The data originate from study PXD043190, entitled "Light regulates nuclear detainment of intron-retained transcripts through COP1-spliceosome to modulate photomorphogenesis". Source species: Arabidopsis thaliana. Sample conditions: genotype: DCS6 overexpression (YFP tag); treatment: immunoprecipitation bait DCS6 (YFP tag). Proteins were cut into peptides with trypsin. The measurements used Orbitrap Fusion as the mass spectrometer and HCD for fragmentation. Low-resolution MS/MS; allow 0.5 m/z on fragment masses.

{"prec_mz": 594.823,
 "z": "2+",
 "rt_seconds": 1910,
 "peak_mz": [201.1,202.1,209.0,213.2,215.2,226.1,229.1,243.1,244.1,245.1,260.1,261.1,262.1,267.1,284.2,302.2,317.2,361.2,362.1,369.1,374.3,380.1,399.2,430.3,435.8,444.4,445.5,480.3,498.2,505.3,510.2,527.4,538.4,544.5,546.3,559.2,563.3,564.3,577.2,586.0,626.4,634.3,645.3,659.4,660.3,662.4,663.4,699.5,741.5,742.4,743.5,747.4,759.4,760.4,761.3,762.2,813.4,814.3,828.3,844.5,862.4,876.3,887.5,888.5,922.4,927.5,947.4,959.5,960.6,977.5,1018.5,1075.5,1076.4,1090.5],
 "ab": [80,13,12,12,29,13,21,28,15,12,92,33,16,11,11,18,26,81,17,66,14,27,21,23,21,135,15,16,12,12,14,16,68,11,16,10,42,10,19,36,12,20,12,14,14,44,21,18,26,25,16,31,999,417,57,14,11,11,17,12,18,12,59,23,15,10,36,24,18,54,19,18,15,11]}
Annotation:
y_3: 361.2
y_5: 563.3
y_6: 662.4
y_7: 759.4
y_7++: 380.1
y_8: 887.5
y_8++: 444.4
y_10++: 538.4
b_4: 430.3
y_7-H2O: 741.5
parent-H2O++: 586.0
y_3 isotope: 362.1
y_5 isotope: 564.3
y_6 isotope: 663.4
y_7 isotope: 760.4
y_8 isotope: 888.5
Top hit: LGMKPVSDVSR - high, 99%
Molecular formula: C50H89N15O16S | Share of listed intensity explained: 62% | Cleavages seen: 6 of 10 | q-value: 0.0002 | Neutral mass: 1187.631 Da | Residues the ladder does not order: G2-M3, S7-D8, V9-R11